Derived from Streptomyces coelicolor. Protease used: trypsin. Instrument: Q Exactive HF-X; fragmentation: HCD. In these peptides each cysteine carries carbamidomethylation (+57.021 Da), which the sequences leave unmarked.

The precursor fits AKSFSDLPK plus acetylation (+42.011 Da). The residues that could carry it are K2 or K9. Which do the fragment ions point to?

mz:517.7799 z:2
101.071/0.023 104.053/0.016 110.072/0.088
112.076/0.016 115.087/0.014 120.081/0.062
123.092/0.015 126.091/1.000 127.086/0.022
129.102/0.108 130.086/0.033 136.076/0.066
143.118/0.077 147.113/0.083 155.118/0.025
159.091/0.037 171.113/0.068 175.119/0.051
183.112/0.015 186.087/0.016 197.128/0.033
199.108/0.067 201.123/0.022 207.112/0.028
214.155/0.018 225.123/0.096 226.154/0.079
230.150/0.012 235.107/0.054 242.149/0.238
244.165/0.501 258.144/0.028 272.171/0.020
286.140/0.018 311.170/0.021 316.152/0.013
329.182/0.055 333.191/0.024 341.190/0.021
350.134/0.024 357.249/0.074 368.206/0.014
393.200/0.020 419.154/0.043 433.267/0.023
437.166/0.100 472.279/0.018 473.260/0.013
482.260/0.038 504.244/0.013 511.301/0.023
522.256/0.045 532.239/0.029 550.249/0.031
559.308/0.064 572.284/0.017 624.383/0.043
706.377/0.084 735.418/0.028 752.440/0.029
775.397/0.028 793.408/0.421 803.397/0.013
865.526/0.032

Answer: K2 (AK(ac)SFSDLPK). Take b2 at 242.149, y2 at 244.165 and y7 at 793.408: this evidence fits K2 and not K9.

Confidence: 0.99
Identified fragments:
- immonium F, 120.081
- immonium K(ac)-NH3, 126.091
- y1-H2O, 129.102
- y1-NH3, 130.086
- immonium K(ac), 143.118
- y1, 147.113
- internal SF-CO, 207.112
- a2, 214.155
- b2-NH3, 225.123
- y2-H2O, 226.154
- internal K(ac)S-CO, 230.150
- internal SF, 235.107
- b2, 242.149
- y2, 244.165
- internal K(ac)S, 258.144
- b3-H2O, 311.170
- internal SDL, 316.152
- b3, 329.182
- internal FSD, 350.134
- y3, 357.249
- internal SFSD, 437.166
- y4, 472.279
- y8-H2O²⁺, 473.260
- y8²⁺, 482.260
- y5, 559.308
- y6, 706.377
- y7-H2O, 775.397
- y7, 793.408